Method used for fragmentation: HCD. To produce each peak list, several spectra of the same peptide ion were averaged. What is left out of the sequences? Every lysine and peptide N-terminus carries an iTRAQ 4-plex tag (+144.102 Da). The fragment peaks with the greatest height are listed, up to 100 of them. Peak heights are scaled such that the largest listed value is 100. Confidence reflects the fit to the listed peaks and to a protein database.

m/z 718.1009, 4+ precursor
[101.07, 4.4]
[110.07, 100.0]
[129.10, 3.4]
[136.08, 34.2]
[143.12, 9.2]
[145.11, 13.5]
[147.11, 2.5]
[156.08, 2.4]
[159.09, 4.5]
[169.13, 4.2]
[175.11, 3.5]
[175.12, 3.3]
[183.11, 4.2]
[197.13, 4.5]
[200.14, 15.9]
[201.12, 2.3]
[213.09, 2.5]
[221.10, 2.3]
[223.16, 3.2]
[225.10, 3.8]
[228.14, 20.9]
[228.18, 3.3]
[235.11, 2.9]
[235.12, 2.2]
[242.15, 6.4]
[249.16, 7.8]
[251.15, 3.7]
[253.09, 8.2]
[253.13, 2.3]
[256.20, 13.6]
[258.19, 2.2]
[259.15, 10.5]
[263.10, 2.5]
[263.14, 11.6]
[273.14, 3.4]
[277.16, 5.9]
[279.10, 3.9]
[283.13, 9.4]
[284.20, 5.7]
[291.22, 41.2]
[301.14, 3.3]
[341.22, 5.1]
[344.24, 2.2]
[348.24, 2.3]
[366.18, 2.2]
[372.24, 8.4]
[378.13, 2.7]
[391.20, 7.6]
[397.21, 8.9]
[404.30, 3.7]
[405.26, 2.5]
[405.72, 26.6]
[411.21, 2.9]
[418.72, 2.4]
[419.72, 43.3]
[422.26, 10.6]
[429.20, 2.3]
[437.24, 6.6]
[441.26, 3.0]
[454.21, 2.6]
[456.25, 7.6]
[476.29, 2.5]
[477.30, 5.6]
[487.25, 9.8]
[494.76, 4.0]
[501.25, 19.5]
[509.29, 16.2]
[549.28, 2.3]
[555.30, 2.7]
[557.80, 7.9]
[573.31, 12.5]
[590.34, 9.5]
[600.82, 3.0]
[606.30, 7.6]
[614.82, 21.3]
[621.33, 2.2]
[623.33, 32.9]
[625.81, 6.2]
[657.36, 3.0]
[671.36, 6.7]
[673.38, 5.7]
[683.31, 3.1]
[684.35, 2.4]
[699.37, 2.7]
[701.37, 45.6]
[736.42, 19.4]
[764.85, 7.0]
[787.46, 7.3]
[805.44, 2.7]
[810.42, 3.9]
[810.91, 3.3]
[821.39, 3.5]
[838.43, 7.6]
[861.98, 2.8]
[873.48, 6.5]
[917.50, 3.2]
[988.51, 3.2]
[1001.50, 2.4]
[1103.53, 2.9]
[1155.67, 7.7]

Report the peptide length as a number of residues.
21 residues long.

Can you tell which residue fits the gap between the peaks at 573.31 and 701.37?
The difference is 128.06, which corresponds to glutamine (Q), residue mass 128.06.

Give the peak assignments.
| m/z | ion |
|---|---|
| 101.07 | imm Q |
| 110.07 | imm H |
| 136.08 | imm Y |
| 145.11 | cleaved tag |
| 183.11 | internal IS-H2O |
| 200.14 | internal LN-CO |
| 201.12 | internal IS |
| 223.16 | internal HL-CO |
| 225.10 | internal DH-CO |
| 228.14 | internal LN |
| 235.11 | internal DF-CO |
| 249.16 | internal YL-CO |
| 251.15 | internal HL |
| 253.09 | internal DH |
| 259.15 | b1 |
| 263.10 | internal DF |
| 277.16 | internal YL |
| 279.10 | internal YD |
| 291.22 | y1 |
| 341.22 | internal LNI |
| 344.24 | a2 |
| 366.18 | internal DHL |
| 372.24 | b2 |
| 378.13 | internal DFD |
| 391.20 | internal YLN |
| 411.21 | b6-NH3 2+ |
| 419.72 | b6 2+ |
| 422.26 | y2 |
| 437.24 | y6 2+ |
| 441.26 | b3-H2O |
| 494.76 | y7 2+ |
| 501.25 | b7 2+ |
| 509.29 | y3 |
| 549.28 | b8-NH3 2+ |
| 555.30 | b4-H2O |
| 557.80 | b8 2+ |
| 573.31 | b4 |
| 606.30 | y4-NH3 |
| 614.82 | b9 2+ |
| 623.33 | y4 |
| 625.81 | y9 2+ |
| 671.36 | b10 2+ |
| 673.38 | a5 |
| 683.31 | y10 2+ |
| 684.35 | b5-NH3 |
| 701.37 | b5 |
| 736.42 | y5 |
| 764.85 | y11 2+ |
| 821.39 | y12 2+ |
| 838.43 | b6 |
| 873.48 | y6 |
| 988.51 | y7 |
| 1001.50 | b7 |
| 1103.53 | y8 |

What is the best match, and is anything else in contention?
NISNQHYLNIYDFDDHLNSMK, probability 99%

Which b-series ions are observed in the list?
b1, b2, b4, b5, b6, b7, b8, b9 and b10.

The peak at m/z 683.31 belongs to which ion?
m/z 683.31 is identified as y10 2+, representing the last 10 residues (DFDDHLNSMK), charge 2+.